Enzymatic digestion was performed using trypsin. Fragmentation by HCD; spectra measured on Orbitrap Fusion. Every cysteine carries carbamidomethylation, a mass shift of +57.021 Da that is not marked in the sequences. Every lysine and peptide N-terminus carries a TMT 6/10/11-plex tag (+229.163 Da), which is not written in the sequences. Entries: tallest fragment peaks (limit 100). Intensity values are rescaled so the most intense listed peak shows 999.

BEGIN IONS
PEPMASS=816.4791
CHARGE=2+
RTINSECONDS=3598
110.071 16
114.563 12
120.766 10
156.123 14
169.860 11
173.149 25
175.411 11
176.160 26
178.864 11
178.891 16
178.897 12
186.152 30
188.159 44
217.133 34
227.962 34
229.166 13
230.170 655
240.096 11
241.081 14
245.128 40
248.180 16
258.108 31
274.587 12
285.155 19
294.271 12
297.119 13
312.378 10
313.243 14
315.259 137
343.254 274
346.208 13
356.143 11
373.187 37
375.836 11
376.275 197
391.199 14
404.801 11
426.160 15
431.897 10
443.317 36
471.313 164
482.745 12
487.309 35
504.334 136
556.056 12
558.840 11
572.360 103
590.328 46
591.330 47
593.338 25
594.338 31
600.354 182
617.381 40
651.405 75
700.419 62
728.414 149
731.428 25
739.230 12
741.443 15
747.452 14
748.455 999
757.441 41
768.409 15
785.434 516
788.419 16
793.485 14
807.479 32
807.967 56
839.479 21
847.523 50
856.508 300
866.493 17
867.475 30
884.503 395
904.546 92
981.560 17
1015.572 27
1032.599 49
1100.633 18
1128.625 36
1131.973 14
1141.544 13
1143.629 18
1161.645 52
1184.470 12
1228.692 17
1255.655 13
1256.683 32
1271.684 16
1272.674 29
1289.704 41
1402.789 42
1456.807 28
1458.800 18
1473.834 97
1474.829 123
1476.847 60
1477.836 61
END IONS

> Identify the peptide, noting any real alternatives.
LQEQGVPFQK
How sure: near certain, 99%

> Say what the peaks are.
PF-CO internal at 217.13 | intact tag at 230.17 | QE-H2O internal at 240.10 | PF internal at 245.13 | QE internal at 258.11 | QGV internal at 285.16 | a1 at 315.26 | b1 at 343.25 | PFQ internal at 373.19 | y1 at 376.28 | a2 at 443.32 | b2 at 471.31 | y2-NH3 at 487.31 | y2 at 504.33 | a3 at 572.36 | b3 at 600.35 | y3 at 651.41 | a4 at 700.42 | b4 at 728.41 | y4-NH3 at 731.43 | y4 at 748.46 | a5 at 757.44 | b5-NH3 at 768.41 | b5 at 785.43 | precursor-H2O++ at 807.48 | precursor-NH3++ at 807.97 | y5 at 847.52 | a6 at 856.51 | b6-H2O at 866.49 | b6-NH3 at 867.48 | b6 at 884.50 | y6 at 904.55 | b7 at 981.56 | y7-NH3 at 1015.57 | y7 at 1032.60 | a8 at 1100.63 | b8 at 1128.63 | y8-H2O at 1143.63 | y8 at 1161.65 | a9 at 1228.69 | b9 at 1256.68 | y9-H2O at 1271.68 | y9-NH3 at 1272.67 | y9 at 1289.70

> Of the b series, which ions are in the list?
b1, b2, b3, b4, b5, b6, b7, b8 and b9.

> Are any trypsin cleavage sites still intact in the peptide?
The peptide contains none.

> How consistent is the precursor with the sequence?
Calculated m/z: 816.4797; error: -0.7 ppm.